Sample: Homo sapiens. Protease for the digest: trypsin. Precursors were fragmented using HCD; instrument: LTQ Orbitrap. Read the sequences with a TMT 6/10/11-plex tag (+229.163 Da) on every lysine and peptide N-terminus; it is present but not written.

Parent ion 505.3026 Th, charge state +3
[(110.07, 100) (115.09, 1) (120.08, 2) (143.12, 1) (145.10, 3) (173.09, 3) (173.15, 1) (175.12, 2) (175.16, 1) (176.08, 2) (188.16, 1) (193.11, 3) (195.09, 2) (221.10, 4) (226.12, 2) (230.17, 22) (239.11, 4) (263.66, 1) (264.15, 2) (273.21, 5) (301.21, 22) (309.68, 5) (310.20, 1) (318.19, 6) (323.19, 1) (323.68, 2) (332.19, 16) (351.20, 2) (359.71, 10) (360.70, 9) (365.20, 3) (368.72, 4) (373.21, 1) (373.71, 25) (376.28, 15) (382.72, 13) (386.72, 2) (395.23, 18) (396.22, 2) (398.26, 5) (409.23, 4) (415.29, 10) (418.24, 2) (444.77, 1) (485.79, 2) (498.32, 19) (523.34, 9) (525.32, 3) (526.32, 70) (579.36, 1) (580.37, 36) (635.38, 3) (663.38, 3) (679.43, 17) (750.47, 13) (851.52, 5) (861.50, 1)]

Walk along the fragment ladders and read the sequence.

The 3+ precursor at m/z 505.3026 corresponds to a neutral mass of 1512.886 Da.

Stepping through the y ions from the C-terminus, beginning from water plus a proton (19.018):
y1 376.28: +357.26 = K(+229.16)
y2 523.34: +147.06 = F
y3 580.37: +57.03 = G
y4 679.43: +99.06 = V
y5 750.47: +71.04 = A
y6 851.52: +101.05 = T
Spacing between the final y ion and MH+: 662.37 = a gap, not read here

Series: b; read from: N-terminus; start: a proton (1.007):
b1 301.21: +300.20 = A with the terminal +229.16
b2 398.26: +97.05 = P
b3 526.32: +128.06 = Q
b4 663.38: +137.06 = H

The matching sequence is APQHTAVGFK, which has a calculated mass of 1512.882 Da.

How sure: near certain, 99%
Ions assigned: 376.28 (y1); 523.34 (y2); 580.37 (y3); 679.43 (y4); 750.47 (y5); 851.52 (y6); 301.21 (b1); 398.26 (b2); 526.32 (b3); 663.38 (b4); 332.19 (b4^2); 382.72 (b5^2); 418.24 (b6^2); 485.79 (y7-H2O^2); 323.19 (b4-H2O^2); 323.68 (b4-NH3^2); 373.71 (b5-H2O^2); 409.23 (b6-H2O^2); 273.21 (a1); 498.32 (a3); 635.38 (a4); 145.10 (internal-TA-CO); 173.09 (internal-TA); 221.10 (internal-HT-H2O); 226.12 (internal-PQ); 239.11 (internal-HT); 110.07 (immonium H); 120.08 (immonium F); 230.17 (cleaved tag)